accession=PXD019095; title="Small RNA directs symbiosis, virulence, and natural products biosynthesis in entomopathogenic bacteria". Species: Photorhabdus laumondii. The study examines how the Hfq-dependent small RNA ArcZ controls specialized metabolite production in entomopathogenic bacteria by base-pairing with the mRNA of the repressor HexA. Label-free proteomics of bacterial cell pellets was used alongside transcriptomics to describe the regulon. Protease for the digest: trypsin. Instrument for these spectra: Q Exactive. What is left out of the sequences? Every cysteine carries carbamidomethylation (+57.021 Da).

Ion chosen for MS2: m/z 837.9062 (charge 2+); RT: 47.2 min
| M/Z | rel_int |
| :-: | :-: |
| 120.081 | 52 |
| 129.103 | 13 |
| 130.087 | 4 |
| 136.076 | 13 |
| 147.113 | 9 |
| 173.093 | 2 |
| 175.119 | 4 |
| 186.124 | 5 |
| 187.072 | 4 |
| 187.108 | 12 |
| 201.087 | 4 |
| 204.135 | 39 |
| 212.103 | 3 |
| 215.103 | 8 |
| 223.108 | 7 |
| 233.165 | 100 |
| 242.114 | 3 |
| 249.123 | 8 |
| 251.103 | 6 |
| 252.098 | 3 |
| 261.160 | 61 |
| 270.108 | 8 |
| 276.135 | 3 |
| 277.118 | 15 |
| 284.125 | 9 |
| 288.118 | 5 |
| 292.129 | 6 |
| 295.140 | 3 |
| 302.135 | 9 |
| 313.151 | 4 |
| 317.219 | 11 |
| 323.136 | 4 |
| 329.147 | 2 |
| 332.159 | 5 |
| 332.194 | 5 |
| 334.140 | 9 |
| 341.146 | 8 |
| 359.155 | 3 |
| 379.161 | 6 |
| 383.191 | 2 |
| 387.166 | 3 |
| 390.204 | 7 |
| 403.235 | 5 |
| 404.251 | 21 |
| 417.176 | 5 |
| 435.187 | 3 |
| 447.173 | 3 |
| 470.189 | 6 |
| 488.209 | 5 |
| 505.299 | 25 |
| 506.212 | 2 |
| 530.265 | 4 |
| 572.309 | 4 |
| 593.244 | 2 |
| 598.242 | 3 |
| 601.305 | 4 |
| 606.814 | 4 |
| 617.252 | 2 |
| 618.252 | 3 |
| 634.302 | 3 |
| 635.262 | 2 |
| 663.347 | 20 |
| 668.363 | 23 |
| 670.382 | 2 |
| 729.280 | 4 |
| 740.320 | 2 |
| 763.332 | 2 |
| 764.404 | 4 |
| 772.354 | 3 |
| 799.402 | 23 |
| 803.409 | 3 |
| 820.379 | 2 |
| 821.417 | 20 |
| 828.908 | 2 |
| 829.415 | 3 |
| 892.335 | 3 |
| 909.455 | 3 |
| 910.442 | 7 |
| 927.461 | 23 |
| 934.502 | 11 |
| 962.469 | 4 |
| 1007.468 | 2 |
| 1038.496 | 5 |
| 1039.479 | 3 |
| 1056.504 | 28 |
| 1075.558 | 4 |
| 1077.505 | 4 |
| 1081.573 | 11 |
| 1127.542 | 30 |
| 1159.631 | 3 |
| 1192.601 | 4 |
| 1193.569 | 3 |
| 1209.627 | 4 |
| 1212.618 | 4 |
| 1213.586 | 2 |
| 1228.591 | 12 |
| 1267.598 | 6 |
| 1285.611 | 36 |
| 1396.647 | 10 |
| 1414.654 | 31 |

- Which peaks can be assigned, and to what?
  imm F 120.081, y1-H2O 129.103, y1-NH3 130.087, imm Y 136.076, y1 147.113, int. TA 173.093, y2-H2O 186.124, int. EG 187.072, y2-NH3 187.108, int. AE 201.087, y2 204.135, a2 233.165, int. FE-CO 249.123, b2 261.160, int. EGT-H2O 270.108, int. FE 277.118, int. TAE-H2O 284.125, int. EGT 288.118, int. TAE 302.135, y3 317.219, int. AEQ 329.147, int. FEG 334.140, int. EGTA 359.155, b3 390.204, y4 404.251, int. FEGT 435.187, y5 505.299, b5-H2O 530.265, b6-H2O 601.305, y12-H2O²⁺ 634.302, y6 668.363, y14-H2O²⁺ 772.354, y7 799.402, precursor-H2O²⁺ 828.908, precursor-H2O²⁺ iso1 829.415, y8-H2O 909.455, y8-NH3 910.442, y8 927.461, y9-H2O 1038.496, y9-NH3 1039.479, y9 1056.504, y10 1127.542, y11 1228.591, y12-H2O 1267.598, y12 1285.611, y13-H2O 1396.647, y13 1414.654

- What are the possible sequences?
  LFEGTAEQMYTSIGK
How sure: 99%

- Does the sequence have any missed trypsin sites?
  Zero.

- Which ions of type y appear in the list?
  y1, y2, y3, y4, y5, y6, y7, y8, y9, y10, y11, y12 and y13.